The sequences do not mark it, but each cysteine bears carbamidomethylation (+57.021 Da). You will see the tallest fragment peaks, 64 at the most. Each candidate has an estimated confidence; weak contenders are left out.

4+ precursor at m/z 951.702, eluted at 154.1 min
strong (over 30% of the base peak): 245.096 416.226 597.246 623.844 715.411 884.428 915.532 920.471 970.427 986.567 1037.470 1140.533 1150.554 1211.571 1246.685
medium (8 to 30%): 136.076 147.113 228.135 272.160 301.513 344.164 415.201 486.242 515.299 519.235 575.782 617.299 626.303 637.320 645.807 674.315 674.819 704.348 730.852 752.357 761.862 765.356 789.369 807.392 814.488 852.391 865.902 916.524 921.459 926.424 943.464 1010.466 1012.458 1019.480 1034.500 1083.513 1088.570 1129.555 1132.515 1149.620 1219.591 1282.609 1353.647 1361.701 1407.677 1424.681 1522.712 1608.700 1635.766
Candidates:
1. VQAEHAESGQLTGVDLNTGEPM[+15.9949]VAAAAGIW[+31.9898]DNYNVK - highly likely
Mods: oxidation on M22 and dioxidation on W30
Molecular formula: C162H251N45O59S
Calculated monoisotopic mass: 3802.7744 Da
Share of listed intensity explained: 49%
Backbone bonds with an ion: 18 of 35
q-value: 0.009
Explained peaks:
ion	m/z
y9	1140.533
y7	970.427
y10	1211.571
int PM[+15.9949]	245.096
b10	1037.470
b11	1150.554
y16^2	884.428
int PM[+15.9949]V	344.164
y11	1282.609
int PM[+15.9949]VA	415.201
b10^2	519.235
b12^2	626.303
int LTG	272.160
y12	1353.647
b13-H2O^2	645.807
b15^2	761.862
y1	147.113
b20-NH3^2	1010.466
y6	752.357
y8	1083.513
b2	228.135
b22-NH3^2	1132.515
b7	765.356
y19-NH3^2	1019.480
b11^2	575.782
b8	852.391
y13	1424.681
int PM[+15.9949]VAA	486.242
b15	1522.712
b12-H2O^2	617.299
b14^2	704.348
b14	1407.677
Imm-Y	136.076

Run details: Conditions of this sample: organism: Gallus gallus; fraction: high-pH fraction 7. Digest: trypsin. Mass spectrometer: Q Exactive. Fragmentation method: HCD.